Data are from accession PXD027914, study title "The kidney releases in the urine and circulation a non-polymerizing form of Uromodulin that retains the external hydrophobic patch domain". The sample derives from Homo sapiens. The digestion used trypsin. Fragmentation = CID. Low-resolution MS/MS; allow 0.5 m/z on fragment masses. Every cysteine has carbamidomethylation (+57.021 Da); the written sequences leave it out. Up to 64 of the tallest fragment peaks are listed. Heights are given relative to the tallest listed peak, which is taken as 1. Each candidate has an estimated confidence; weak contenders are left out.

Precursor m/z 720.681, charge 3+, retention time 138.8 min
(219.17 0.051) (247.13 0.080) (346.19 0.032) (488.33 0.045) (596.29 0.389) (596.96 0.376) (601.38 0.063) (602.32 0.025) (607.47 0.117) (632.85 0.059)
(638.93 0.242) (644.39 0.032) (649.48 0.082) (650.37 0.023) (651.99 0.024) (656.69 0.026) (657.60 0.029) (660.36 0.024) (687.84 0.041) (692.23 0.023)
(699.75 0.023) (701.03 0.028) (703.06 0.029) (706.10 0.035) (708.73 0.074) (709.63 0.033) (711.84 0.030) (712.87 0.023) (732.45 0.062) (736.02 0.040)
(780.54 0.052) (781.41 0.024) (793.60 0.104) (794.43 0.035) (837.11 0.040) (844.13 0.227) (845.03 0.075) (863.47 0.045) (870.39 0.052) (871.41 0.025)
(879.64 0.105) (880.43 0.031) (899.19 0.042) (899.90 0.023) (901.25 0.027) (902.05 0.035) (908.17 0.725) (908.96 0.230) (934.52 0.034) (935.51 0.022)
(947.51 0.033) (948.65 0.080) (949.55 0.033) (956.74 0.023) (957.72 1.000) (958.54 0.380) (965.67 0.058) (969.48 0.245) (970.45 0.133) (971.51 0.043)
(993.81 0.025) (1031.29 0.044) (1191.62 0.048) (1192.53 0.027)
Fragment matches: nothing assigned
Sequence: not identified
Neutral mass: 2159.021 Da